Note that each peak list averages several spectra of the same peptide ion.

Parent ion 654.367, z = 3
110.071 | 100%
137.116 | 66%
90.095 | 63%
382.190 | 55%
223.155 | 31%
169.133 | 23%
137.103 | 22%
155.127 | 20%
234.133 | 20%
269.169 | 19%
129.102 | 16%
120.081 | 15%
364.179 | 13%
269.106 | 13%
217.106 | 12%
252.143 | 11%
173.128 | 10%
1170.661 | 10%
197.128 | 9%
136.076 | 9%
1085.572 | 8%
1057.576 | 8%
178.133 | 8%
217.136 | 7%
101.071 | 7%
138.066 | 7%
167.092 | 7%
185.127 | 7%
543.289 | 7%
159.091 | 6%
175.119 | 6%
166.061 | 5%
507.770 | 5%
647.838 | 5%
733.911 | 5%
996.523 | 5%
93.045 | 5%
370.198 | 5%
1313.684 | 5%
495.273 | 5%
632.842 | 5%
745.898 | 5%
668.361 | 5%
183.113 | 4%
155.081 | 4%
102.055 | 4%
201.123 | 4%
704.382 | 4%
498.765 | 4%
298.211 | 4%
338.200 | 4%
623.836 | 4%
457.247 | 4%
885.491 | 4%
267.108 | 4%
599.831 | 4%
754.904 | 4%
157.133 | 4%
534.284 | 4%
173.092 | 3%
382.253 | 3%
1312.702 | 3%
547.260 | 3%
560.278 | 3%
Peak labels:
m/z 155.127: y(1)
m/z 269.169: y(2)
m/z 382.253: y(3)
m/z 733.911: y(13)++
m/z 382.190: b(3)
m/z 495.273: b(4)
m/z 647.838: b(11)++
m/z 704.382: b(12)++
m/z 754.904: b(13)++
m/z 137.116: y(1)-H2O
m/z 252.143: y(2)-NH3
m/z 364.179: b(3)-H2O
m/z 745.898: b(13)-H2O++
m/z 217.136: a(2)
m/z 547.260: internal HENR[Label:13C(6)15N(4)]
m/z 102.055: immonium E
m/z 110.071: immonium H
Rank 1: LMHIHENR[Label:13C(6)15N(4)]PGVLTALNK[Label:13C(6)15N(2)]
Estimated confidence: very strong, 99%
Molecular formula: C73[13C]12H143N21[15N]6O23S
Theoretical neutral mass: 1960.0796 Da
Bonds covered: 8 of 16
Protein: D-3-phosphoglycerate dehydrogenase (serA, P0A9T0)

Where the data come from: Sampled organism(s): Escherichia coli. MS/MS fragmentation: HCD.